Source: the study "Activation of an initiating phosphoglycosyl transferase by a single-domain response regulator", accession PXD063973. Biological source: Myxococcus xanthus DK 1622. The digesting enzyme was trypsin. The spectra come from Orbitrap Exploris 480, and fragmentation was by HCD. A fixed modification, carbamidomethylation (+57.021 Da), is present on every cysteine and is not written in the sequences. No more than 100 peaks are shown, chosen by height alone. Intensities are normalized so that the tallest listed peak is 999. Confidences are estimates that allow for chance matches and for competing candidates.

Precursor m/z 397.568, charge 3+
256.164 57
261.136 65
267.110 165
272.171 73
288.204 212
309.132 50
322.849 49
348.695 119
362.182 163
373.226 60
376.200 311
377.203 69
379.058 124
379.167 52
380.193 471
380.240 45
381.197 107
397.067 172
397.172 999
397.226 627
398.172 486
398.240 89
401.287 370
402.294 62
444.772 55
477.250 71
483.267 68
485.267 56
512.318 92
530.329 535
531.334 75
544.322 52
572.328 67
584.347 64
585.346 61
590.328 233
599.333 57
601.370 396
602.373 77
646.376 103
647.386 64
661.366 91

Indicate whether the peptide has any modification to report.
The answer is no.

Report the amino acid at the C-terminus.
Arginine, R.

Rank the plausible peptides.
EHLPLAELLR (prob. 99%)

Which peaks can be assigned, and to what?
m/z 267.11: b2
m/z 288.20: y2
m/z 362.18: b3-H2O
m/z 380.19: b3
m/z 381.20: b3 M+1
m/z 401.29: y3
m/z 402.29: y3 M+1
m/z 477.25: b4
m/z 512.32: y4-H2O
m/z 530.33: y4
m/z 531.33: y4 M+1
m/z 572.33: b5-H2O
m/z 584.35: y5-NH3
m/z 590.33: b5
m/z 601.37: y5
m/z 602.37: y5 M+1
m/z 661.37: b6

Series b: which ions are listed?
b2, b3, b4, b5 and b6.

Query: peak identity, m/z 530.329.
Identity of m/z 530.329: y4 - the last 4 residues (ELLR), charge 1+.

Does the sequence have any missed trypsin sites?
The peptide contains none.